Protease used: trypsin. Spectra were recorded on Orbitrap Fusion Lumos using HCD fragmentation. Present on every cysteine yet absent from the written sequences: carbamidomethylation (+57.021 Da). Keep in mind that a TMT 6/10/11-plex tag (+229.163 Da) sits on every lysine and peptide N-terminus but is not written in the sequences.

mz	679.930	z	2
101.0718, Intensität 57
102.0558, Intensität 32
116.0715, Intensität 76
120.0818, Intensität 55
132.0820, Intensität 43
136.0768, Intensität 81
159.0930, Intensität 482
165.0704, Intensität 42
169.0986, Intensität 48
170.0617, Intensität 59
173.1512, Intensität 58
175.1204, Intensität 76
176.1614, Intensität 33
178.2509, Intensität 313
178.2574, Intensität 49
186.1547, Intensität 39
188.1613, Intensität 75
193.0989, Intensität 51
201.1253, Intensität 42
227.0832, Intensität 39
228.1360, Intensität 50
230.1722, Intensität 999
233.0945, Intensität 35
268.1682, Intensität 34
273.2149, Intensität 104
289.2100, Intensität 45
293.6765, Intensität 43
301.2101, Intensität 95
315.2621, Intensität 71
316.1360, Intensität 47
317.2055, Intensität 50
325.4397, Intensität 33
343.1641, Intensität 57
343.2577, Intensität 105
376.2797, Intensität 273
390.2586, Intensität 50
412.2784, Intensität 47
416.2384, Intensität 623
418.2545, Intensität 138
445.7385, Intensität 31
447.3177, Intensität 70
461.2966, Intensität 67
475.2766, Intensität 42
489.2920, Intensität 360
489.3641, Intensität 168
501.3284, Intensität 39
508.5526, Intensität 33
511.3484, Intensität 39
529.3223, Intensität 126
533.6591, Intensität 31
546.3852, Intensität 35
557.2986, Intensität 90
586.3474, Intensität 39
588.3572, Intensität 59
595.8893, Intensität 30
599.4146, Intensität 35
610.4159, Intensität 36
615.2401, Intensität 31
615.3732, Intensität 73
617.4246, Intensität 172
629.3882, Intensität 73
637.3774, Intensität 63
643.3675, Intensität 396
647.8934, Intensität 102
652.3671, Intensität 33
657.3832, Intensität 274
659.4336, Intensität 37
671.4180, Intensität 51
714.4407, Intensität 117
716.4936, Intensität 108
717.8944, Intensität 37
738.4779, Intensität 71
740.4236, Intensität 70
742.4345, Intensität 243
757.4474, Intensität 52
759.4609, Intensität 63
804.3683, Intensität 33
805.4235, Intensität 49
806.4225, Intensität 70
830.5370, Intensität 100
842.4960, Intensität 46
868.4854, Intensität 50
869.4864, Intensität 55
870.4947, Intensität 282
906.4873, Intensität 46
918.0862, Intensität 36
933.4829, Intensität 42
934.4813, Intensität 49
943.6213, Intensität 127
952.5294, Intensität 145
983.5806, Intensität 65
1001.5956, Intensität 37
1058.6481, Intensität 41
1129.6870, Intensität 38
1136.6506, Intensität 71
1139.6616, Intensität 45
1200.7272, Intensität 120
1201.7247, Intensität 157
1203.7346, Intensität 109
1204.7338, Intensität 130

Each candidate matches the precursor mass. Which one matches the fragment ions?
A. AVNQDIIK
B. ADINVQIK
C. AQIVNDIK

Answer: B
Matching the b and y ions to the spectrum gives 6 for A, 14 for B and 6 for C.

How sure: 99%
Annotation: 101.0718: imm(Q), 230.1722: intact tag, 273.2149: a1+, 301.2101: b1+, 343.1641: internal-DIN, 376.2797: y1+, 416.2384: b2+, 489.3641: y2+, 501.3284: a3+, 529.3223: b3+, 599.4146: y3-H2O+, 615.3732: a4+, 617.4246: y3+, 643.3675: b4+, 671.4180: p-NH3++, 714.4407: a5+, 716.4936: y4+, 742.4345: b5+, 830.5370: y5+, 842.4960: a6+, 870.4947: b6+, 943.6213: y6+, 983.5806: b7+, 1058.6481: y7+